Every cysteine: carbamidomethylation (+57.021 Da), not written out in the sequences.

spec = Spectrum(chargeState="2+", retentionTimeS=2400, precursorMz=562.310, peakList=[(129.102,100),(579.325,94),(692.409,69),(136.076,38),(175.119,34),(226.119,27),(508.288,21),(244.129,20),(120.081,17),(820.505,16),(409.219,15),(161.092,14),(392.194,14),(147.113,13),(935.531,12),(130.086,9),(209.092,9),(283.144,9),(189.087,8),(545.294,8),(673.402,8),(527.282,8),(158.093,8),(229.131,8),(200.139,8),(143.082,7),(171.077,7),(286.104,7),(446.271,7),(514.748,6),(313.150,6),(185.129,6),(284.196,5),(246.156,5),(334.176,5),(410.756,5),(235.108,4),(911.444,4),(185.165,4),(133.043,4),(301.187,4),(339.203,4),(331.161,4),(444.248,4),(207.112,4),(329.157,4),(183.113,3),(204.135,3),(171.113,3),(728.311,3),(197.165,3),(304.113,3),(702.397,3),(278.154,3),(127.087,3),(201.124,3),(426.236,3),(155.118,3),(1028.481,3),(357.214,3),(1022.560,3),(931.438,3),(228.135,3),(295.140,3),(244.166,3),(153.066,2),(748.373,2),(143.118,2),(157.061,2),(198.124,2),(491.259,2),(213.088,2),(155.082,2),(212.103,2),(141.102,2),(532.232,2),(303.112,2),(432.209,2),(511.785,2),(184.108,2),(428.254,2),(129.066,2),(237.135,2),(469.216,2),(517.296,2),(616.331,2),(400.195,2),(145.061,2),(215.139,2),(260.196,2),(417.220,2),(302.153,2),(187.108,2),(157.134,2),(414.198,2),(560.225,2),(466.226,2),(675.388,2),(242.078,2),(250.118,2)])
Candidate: TSDKLAVYAR
Match confidence: 0.99
PTMs: none
Molecular formula: C49H82N14O16
Matched intensity: 58%
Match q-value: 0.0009
From protein: Pyruvate ferredoxin/flavodoxin oxidoreductase family protein (TDE_0665, Q73PY0)
Measured neutral mass: 1122.605 Da
Specificity: one end was not made by the enzyme
Peak labels: 136.076 imm(Y), 143.118 int. AV-CO, 157.134 int. LA-CO, 158.093 y1-NH3, 161.092 a2, 171.077 b2-H2O, 171.113 int. AV, 175.119 y1, 185.129 int. LA, 189.087 b2, 207.112 int. YA-CO, 229.131 y2-NH3, 235.108 int. YA, 244.129 int. DK, 246.156 y2, 284.196 int. LAV, 286.104 b3-H2O, 304.113 b3, 313.150 int. SDK-H2O, 331.161 int. SDK, 334.176 int. AVY, 357.214 int. DKL, 392.194 y3-NH3, 409.219 y3, 410.756 y7²⁺, 414.198 b4-H2O, 432.209 b4, 444.248 int. SDKL, 491.259 y4-NH3, 508.288 y4, 511.785 y9²⁺, 517.296 a5, 527.282 b5-H2O, 545.294 b5, 579.325 y5, 616.331 b6, 675.388 y6-NH3, 692.409 y6, 820.505 y7, 935.531 y8, 1022.560 y9

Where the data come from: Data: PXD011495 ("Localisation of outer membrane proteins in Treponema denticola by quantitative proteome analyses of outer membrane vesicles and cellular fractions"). Sample source (organism): Treponema denticola ATCC 35405. Experimental condition: strain: ATCC 35405. For digestion, trypsin was used. Instrument used: Q Exactive.